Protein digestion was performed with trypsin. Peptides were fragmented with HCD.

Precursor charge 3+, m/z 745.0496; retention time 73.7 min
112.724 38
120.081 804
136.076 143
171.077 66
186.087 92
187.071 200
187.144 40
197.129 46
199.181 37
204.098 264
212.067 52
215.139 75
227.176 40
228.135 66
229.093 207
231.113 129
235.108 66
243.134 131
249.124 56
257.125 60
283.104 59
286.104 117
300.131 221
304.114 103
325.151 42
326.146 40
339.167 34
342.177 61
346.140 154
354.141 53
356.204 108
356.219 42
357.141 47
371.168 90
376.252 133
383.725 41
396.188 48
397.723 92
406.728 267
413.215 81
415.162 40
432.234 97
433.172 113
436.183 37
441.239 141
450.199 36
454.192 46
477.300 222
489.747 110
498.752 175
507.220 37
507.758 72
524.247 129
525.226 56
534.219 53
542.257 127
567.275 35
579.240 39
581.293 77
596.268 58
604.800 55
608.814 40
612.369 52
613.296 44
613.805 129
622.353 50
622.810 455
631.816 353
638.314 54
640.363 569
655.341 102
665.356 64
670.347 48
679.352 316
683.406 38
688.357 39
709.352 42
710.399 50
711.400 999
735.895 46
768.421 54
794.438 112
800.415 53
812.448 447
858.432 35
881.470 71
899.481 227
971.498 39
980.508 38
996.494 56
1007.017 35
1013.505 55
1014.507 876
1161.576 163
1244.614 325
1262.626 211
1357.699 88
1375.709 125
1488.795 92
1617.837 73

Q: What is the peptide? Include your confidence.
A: [TMTpro]-ATYATSDFTLLELNNAAN
Assignment confidence: high, 99%
Runners-up: none

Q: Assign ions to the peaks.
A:
120.081	imm F
136.076	imm Y
186.087	y(2)-H2O
187.071	y(2)-NH3
187.144	int. TL-CO
197.129	int. TL-H2O
199.181	int. LL-CO
204.098	y(2)
215.139	int. TL
227.176	int. LL
228.135	int. LN
229.093	int. NN
231.113	int. FT-H2O
235.108	int. YA
243.134	int. LE
249.124	int. FT
257.125	y(3)-H2O
286.104	int. TSD-H2O
300.131	int. NNA
304.114	int. TSD
342.177	int. LNN
356.219	int. LLE
371.168	y(4)-H2O
376.252	b(1)
413.215	int. LNNA
477.300	b(2)
612.369	a(3)
622.353	b(3)-H2O
640.363	b(3)
683.406	a(4)
711.400	b(4)
794.438	b(5)-H2O
812.448	b(5)
858.432	y(8)
881.470	b(6)-H2O
899.481	b(6)
996.494	b(7)-H2O
1014.507	b(7)
1161.576	b(8)
1244.614	b(9)-H2O
1262.626	b(9)
1357.699	b(10)-H2O
1375.709	b(10)
1488.795	b(11)
1617.837	b(12)

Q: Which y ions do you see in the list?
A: y2 and y8.

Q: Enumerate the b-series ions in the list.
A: b1, b2, b3, b4, b5, b6, b7, b8, b9, b10, b11 and b12.